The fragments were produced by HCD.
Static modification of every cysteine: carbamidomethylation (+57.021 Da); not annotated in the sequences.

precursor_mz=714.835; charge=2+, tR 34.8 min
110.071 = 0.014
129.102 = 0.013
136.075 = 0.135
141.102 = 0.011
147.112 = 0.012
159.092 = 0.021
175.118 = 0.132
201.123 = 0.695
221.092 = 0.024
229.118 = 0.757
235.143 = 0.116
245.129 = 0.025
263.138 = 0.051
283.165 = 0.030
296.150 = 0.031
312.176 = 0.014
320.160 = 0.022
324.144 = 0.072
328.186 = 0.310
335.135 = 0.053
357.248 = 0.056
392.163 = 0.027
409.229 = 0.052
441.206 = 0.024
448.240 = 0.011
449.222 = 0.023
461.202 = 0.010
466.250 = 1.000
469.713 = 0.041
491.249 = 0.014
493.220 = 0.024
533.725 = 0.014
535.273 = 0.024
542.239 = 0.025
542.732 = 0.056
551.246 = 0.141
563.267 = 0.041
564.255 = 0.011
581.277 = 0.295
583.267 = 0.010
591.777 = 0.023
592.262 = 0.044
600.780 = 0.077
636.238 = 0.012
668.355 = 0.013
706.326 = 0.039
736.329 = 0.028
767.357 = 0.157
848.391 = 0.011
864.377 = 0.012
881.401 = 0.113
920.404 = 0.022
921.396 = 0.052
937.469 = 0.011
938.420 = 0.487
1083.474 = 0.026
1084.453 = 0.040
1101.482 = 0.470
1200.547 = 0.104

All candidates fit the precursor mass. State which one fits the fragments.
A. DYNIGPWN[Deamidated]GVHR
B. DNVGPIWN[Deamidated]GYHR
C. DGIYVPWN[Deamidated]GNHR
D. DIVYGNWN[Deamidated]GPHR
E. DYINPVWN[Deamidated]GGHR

Pick D, DIVYGNWN[Deamidated]GPHR.

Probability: 0.99
Annotated peaks: 110.071 = H immonium; 136.075 = Y immonium; 159.092 = W immonium; 175.118 = y1; 201.123 = a2; 221.092 = internal-YG; 229.118 = b2; 235.143 = internal-VY-CO; 263.138 = internal-VY; 312.176 = y2; 320.160 = internal-VYG; 328.186 = b3; 335.135 = internal-YGN; 409.229 = y3; 441.206 = y7++; 448.240 = y4-H2O; 449.222 = y4-NH3; 461.202 = y8-NH3++; 466.250 = y4; 469.713 = y8++; 491.249 = b4; 542.732 = y9-NH3++; 551.246 = y9++; 564.255 = y5-NH3; 581.277 = y5; 592.262 = y10-NH3++; 600.780 = y10++; 706.326 = precursor-NH3++; 767.357 = y6; 848.391 = b7; 864.377 = y7-NH3; 881.401 = y7; 921.396 = y8-NH3; 938.420 = y8; 1084.453 = y9-NH3; 1101.482 = y9; 1200.547 = y10